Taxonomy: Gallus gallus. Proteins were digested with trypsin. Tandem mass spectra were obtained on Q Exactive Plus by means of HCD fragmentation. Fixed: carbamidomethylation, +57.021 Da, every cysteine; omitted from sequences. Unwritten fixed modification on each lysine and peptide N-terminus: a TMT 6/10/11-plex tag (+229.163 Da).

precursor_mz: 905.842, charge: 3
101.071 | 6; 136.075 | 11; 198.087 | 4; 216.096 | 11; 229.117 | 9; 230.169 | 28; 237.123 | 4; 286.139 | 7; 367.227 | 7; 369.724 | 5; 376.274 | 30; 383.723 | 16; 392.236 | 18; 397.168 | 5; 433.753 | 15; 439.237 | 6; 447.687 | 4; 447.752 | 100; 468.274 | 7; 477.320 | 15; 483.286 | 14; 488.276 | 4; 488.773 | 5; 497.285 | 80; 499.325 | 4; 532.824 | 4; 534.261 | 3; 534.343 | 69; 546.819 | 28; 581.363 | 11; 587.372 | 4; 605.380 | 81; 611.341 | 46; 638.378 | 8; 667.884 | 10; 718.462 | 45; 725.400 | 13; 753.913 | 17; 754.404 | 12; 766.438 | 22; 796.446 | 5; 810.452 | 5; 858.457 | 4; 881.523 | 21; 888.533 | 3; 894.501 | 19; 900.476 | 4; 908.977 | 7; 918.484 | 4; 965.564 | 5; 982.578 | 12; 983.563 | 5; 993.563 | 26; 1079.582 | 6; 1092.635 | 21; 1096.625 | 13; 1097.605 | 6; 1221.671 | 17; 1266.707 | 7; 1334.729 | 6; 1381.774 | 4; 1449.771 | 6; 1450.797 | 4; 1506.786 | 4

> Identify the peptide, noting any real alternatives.
HTLGQQVVEIDGLNTYIAGTK
Estimated probability: 99%

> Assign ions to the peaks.
447.752 b6²⁺
605.380 y4
497.285 b7²⁺
534.343 y3
611.341 b9²⁺
718.462 y5
376.274 y1
230.169 whole tag
546.819 b8²⁺
993.563 b7
766.438 b5
881.523 y6
1092.635 b8
894.501 b6
1221.671 b9
753.913 b12²⁺
383.723 b5²⁺
477.320 y2
725.400 b11²⁺
1096.625 y8
982.578 y7
581.363 b3
136.075 imm. Y
216.096 internal NT
667.884 b10²⁺
229.117 internal VE
638.378 b4
367.227 b1
468.274 b2
908.977 b15-H2O²⁺
286.139 internal IDG
1266.707 y10
101.071 imm. Q
1079.582 y8-NH3
1449.771 b11
439.237 b6-NH3²⁺
488.773 b7-NH3²⁺
810.452 b13²⁺
965.564 a7
1506.786 b12
488.276 b7-H2O²⁺
858.457 b14-H2O²⁺
587.372 y4-H2O
198.087 internal NT-H2O